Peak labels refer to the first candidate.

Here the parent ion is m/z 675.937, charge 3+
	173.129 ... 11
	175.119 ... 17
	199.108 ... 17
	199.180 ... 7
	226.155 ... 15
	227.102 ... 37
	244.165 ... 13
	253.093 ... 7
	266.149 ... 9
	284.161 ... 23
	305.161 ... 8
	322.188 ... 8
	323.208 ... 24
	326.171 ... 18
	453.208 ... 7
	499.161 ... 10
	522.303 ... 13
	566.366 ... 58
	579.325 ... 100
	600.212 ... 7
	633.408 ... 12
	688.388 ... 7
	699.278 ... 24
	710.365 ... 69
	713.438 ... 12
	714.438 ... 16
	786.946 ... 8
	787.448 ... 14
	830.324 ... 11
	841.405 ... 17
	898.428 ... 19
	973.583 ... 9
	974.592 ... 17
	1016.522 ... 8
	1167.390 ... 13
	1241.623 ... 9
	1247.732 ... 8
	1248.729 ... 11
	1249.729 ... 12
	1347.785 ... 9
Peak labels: y5 = 579.325, y6 = 710.365, y8 = 898.428, y7 = 841.405, y1 = 175.119, b10-H2O = 1167.390, y4 = 522.303, a2 = 173.129, y2-NH3 = 305.161, y2 = 322.188, b4 = 453.208
Candidate: VTHDM(ox)DM(ox)CYGMMGSLFR, probability 98%
Theoretical neutral mass: 2024.7923 Da; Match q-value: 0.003; Source protein: Cytosolic purine 5'-nucleotidase (Nt5c2, D3ZMY7); Location: 426-442; Precursor neutral mass: 2024.789 Da

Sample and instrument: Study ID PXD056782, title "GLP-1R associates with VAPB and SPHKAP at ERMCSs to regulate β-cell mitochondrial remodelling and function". Species of origin: Rattus norvegicus. Sample conditions: material: beta cell line (insulinoma cells); extract: anti-FLAG co-immunoprecipitate, on-bead tryptic digest. The peptides result from digestion with trypsin. Tandem mass spectra were obtained on Q Exactive by means of HCD fragmentation.